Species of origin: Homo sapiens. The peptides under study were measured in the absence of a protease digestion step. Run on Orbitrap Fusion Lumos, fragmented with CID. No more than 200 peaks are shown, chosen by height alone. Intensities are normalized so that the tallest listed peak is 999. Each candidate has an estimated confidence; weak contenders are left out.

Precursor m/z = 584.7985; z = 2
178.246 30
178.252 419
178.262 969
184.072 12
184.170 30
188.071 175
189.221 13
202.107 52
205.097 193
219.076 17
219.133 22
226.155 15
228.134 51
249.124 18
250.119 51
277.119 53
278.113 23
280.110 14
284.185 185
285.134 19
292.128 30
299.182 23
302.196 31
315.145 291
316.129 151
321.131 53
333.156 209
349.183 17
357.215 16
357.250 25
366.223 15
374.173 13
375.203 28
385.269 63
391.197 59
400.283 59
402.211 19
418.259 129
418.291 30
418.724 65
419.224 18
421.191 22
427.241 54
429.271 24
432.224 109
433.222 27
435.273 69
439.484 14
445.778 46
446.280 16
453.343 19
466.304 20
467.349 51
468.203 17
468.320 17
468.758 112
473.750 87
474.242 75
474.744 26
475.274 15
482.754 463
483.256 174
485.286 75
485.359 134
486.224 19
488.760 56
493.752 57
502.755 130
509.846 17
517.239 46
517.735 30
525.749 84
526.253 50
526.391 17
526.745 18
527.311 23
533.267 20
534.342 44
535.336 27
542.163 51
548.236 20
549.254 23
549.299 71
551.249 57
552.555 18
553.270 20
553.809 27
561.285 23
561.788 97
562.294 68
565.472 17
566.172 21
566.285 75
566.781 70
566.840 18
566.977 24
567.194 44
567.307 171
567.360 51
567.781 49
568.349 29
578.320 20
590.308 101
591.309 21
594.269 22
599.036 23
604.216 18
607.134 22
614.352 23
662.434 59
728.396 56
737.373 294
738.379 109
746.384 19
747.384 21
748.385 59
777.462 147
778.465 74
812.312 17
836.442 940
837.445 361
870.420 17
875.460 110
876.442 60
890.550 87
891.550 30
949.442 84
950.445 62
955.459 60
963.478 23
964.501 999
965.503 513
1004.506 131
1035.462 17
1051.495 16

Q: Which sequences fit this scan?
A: AARQYFVQW
Confidence: 0.99

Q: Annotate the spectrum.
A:
- b8, 964.501
- b7, 836.442
- b8 isotope, 965.503
- b8^2+, 482.754
- b7 isotope, 837.445
- b6, 737.373
- y2-H2O, 315.145
- y2, 333.156
- y1, 205.097
- b8^2+ isotope, 483.256
- y2-NH3, 316.129
- b6 isotope, 738.379
- y3, 432.224
- b5, 590.308
- b8-H2O^2+, 473.750
- b8-NH3^2+, 474.242
- b7^2+, 418.724
- b4, 427.241
- int. FVQ, 375.203
- b8-NH3^2+ isotope, 474.744
- y4-H2O, 561.285
- b3, 299.182
- b5 isotope, 591.309
- b7^2+ isotope, 419.224
- y6, 870.420